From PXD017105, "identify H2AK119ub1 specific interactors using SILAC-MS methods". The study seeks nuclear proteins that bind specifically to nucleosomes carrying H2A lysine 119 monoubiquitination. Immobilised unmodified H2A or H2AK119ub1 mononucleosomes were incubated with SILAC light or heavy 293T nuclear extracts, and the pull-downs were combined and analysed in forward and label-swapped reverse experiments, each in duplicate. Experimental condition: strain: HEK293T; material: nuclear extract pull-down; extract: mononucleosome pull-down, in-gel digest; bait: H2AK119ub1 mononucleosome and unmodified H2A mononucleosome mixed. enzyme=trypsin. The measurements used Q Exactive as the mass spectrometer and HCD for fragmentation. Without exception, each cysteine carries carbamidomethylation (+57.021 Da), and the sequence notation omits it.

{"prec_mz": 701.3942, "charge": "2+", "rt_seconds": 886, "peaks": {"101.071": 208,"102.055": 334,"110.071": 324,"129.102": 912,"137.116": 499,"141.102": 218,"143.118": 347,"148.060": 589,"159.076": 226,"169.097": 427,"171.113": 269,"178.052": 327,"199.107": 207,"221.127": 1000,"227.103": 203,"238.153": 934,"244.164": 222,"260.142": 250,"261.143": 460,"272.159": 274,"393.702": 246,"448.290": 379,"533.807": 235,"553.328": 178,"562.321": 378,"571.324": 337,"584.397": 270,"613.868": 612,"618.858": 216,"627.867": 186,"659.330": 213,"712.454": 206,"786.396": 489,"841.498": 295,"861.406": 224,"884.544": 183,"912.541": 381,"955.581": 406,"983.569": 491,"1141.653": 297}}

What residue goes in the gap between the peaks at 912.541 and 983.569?
The gap is 71.028, which matches alanine (A), residue mass 71.037.

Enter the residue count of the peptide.
Its length is 13 residues.

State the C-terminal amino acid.
Glutamate [E].

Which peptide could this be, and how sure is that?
{"AR[+10.0083]PLK[+8.0142]QEAATGLE": "secure"}

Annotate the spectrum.
101.07 = imm(Q), 102.06 = imm(E), 143.12 = internal GL-CO, 148.06 = y1+, 159.08 = internal TG, 171.11 = internal GL, 221.13 = b2-NH3+, 238.15 = b2+, 261.14 = y2+, 272.16 = internal TGL, 448.29 = b4+, 533.81 = b10-H2O++, 562.32 = b11-H2O++, 571.32 = b11++, 584.40 = b5+, 618.86 = b12-H2O++, 627.87 = b12++, 712.45 = b6+, 841.50 = b7+, 884.54 = a8+, 912.54 = b8+, 955.58 = a9+, 983.57 = b9+

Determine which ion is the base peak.
Ion b2-NH3+ is the peak at m/z 221.127: the first 2 residues (AR), charge 1+ after loss of ammonia.

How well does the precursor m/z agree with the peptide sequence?
The m/z should be 701.3944 in theory, so the error is -0.3 ppm.